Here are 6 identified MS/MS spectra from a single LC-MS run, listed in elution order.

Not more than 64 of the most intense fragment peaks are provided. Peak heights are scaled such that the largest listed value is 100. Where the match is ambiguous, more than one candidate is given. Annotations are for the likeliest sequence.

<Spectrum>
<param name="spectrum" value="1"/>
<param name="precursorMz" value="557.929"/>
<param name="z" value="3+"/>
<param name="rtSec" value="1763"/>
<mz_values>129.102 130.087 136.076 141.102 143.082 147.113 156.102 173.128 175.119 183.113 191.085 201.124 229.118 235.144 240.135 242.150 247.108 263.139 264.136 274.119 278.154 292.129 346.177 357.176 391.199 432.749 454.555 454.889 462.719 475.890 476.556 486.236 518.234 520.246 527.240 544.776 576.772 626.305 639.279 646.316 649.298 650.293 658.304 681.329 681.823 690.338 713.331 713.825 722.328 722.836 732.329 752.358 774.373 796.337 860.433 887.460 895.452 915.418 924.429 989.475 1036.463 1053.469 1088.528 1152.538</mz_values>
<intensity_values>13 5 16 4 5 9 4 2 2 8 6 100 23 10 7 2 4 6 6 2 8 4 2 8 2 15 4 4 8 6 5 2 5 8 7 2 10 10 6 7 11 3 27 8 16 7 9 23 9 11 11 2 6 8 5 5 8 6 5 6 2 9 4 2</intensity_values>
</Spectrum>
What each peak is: y1 +K (147.113), y2 +M (278.154), y5 +ENQ (649.298), y6 +M[+15.9949] (796.337), y7 +K (924.429), y7++ (462.719), y8 +E (1053.469), y8++ (527.240), y10++ +YV (658.304), y11++ +Q (722.328), b2 +DL (229.118), b3 +Q (357.176), b4 +Y (520.246), b9 (1152.538), b9++ (576.772), y1-H2O (129.102), y1-NH3 (130.087), y7-CH4SO (860.433), y8-CH4SO (989.475), y8-NH3 (1036.463), y8-H2O++ (518.234), y10-CH4SO++ (626.305), y11-CH4SO++ (690.338), y11-H2O++ (713.331), y11-NH3++ (713.825), b9-CH4SO (1088.528), a2 (201.124), internal YV-CO (235.144), internal LQ (242.150), internal YV (263.139), internal QY-CO (264.136), internal QY (292.129), internal QYV (391.199), Imm-Y (136.076), y11++ isotope (722.836)
Ranked matches: {"DLQYVEKM[+15.9949]ENQMK": 0.99}
Calculated mass: 1670.7644 Da; Protein: Noelin (OLFM1, Q99784); Position in protein: 118-130

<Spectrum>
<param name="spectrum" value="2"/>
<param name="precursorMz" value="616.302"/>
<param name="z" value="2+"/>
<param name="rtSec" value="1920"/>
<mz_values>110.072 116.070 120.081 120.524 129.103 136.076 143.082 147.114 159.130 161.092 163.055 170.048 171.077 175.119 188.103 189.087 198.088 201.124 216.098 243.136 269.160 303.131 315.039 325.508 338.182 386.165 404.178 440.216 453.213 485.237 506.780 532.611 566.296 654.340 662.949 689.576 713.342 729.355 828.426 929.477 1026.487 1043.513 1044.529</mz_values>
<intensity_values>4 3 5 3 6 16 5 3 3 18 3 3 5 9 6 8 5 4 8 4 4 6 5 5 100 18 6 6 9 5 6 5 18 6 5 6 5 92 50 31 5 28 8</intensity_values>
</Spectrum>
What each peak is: y1 +R (175.119), y2 +Y (338.182), y3 +D (453.213), y4 +L (566.296), y5 +Y (729.355), y6 +V (828.426), y7 +T (929.477), y8 +N (1043.513), b2 +TS (189.087), b3 +N (303.131), b4 +T (404.178), y8-NH3 (1026.487), b2-H2O (171.077), b4-H2O (386.165), b5-H2O (485.237), a2 (161.092), internal NT-CO (188.103), internal NT-H2O (198.088), internal TV (201.124), internal NT (216.098), Imm-Y (136.076)
Ranked matches: {"TSNTVYLDYR": 0.99}
Calculated mass: 1230.5881 Da; Protein: Glycoprotein endo-alpha-1,2-mannosidase (MANEA, Q5SRI9); Position in protein: 419-428

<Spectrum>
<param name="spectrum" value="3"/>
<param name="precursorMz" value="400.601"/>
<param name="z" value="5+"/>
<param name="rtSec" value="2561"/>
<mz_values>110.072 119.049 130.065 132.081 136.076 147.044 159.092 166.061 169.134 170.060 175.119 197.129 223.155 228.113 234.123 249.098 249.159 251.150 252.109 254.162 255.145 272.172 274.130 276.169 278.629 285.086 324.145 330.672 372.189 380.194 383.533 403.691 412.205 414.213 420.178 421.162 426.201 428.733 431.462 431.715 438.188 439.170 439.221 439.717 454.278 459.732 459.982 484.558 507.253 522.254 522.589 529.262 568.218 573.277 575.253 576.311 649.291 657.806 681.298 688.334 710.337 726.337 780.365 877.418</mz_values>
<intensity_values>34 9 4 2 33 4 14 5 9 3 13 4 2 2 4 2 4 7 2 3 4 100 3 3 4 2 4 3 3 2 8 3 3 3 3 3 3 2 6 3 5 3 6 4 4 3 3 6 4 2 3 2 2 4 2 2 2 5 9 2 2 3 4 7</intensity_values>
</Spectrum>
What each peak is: y1 +R (175.119), y2 +P (272.172), y4 +WD (573.277), y5 +H (710.337), y9+++ (383.533), y12+++ +WNH (529.262), b3 +YIH (414.213), b6++ +WNH (426.201), y2-H2O (254.162), y2-NH3 (255.145), y4-NH3++ (278.629), a2 (249.159), internal PV-CO (169.134), internal PV (197.129), internal IH-CO (223.155), internal IH (251.150), internal NH (252.109), internal HW (324.145), internal LEH (380.194), internal HWN (438.188), internal HWD (439.170), internal EHWD (568.218), internal PVLEH (576.311), Imm-H (110.072), Imm-Y (136.076), Imm-W (159.092)
Ranked matches: {"YIHWNHPVLEHWDPR": 0.90}
Calculated mass: 1997.9649 Da; Protein: Glycoprotein endo-alpha-1,2-mannosidase (MANEA, Q5SRI9); Position in protein: 120-134

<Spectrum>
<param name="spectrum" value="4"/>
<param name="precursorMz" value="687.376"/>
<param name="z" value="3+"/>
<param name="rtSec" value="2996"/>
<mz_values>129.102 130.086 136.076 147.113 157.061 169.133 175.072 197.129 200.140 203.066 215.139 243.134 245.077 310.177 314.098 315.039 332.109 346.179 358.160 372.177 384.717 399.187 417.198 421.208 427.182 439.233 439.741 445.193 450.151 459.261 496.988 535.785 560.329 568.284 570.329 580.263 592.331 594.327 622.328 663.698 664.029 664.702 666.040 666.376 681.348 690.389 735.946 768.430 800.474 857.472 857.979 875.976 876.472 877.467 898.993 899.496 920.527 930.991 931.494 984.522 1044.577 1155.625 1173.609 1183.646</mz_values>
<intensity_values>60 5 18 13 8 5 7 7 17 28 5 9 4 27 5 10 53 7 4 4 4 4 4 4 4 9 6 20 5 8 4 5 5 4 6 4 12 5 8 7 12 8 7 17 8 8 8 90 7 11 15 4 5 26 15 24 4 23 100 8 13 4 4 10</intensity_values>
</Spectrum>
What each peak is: y1 +K (147.113), y2 +Y (310.177), y5 +LEE (681.348), y7 +PV (877.467), y7++ (439.233), y14++ (857.472), y15++ +M[+15.9949] (930.991), y16+++ +K (663.698), b2 +AK (200.140), b9++ (535.785), b10 +I (1183.646), b10++ (592.331), b12++ +PV (690.389), b15++ +LEE (875.976), y1-H2O (129.102), y1-NH3 (130.086), y3-H2O (421.208), y15-CH4SO++ (898.993), prec-CH4SO+++ (666.040), internal DEL (358.160), internal LEE (372.177), Imm-Y (136.076), y16+++ isotope (664.029), y14++ isotope (857.979), b15++ isotope (876.472), y15-CH4SO++ isotope (899.496)
Ranked matches: {"AKM[+15.9949]DELRPLIPVLEEYK": 0.90}
Calculated mass: 2059.1024 Da; Protein: Noelin (OLFM1, Q99784); Position in protein: 156-172

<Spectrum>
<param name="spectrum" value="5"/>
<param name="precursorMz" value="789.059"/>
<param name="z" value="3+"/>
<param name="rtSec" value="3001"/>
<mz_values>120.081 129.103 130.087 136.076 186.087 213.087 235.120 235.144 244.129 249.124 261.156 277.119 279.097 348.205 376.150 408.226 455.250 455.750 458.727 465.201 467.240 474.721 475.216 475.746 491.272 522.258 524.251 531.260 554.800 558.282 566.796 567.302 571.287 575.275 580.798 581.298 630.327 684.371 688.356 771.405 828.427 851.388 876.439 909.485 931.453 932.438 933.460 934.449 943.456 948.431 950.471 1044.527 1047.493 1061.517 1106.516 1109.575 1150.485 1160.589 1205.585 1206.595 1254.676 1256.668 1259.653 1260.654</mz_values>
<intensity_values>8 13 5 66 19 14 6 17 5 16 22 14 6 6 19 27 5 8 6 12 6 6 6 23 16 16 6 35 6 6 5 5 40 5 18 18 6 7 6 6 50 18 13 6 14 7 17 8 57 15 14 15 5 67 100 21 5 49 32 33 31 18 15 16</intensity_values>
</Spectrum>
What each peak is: y2 +NK (261.156), y3 +F (408.226), y4 +Y (571.287), y5 +I (684.371), y6 +S (771.405), y7 +G (828.427), y8 +N[+0.9840] (943.456), y9 +Y (1106.516), y10 +V (1205.585), b3 +LPH (348.205), b8 (876.439), b9 +G (933.460), b10 +Q (1061.517), b10++ (531.260), b11 +V (1160.589), b11++ (580.798), b12 +V (1259.653), b12++ (630.327), y1-H2O (129.103), y1-NH3 (130.087), y2-NH3 (244.129), b10-H2O++ (522.258), internal GQ (186.087), internal PH (235.120), internal YN[+0.9840] (279.097), Imm-F (120.081), Imm-Y (136.076), b11++ isotope (581.298), y10 isotope (1206.595), b12 isotope (1260.654)
Ranked matches: {"LPHPWSGTGQVVYN[+0.9840]GSIYFNK": 0.99}
Calculated mass: 2364.1539 Da; Protein: Noelin (OLFM1, Q99784); Position in protein: 294-314

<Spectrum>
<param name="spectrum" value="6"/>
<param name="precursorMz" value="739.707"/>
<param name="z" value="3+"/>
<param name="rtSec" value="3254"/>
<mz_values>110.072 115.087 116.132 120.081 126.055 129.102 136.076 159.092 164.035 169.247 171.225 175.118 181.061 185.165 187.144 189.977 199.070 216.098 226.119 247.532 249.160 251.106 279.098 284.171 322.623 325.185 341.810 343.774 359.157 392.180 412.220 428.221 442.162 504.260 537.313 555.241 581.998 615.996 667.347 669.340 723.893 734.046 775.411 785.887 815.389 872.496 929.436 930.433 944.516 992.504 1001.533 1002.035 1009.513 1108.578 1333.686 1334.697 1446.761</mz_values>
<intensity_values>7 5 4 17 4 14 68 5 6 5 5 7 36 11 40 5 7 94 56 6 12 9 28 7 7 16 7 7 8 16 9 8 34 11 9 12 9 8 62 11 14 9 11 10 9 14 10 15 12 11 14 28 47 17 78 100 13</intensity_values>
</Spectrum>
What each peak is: y2 +HK (284.171), y4 +GY (504.260), y7 +TAV (775.411), y9 +SF (1009.513), y10 +V (1108.578), y12 +PQ (1333.686), y12++ (667.347), y13 +L (1446.761), y13++ (723.893), b2 +SQ (216.098), y1-H2O (129.102), y17-NH3++ (992.504), b2-NH3 (199.070), internal PQ (226.119), internal YD (279.098), internal PQV (325.185), internal DYI (392.180), internal PQVS (412.220), internal YDY (442.162), internal YDYI (555.241), Imm-H (110.072), Imm-F (120.081), Imm-Y (136.076), y12 isotope (1334.697)
Ranked matches: {"SQYDYILPQVSFTAVGYHK via the M+1 peak": 0.90}
Calculated mass: 2215.0950 Da

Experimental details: The material is from Homo sapiens. The proteins had been digested by trypsin. Precursor fragmentation: HCD.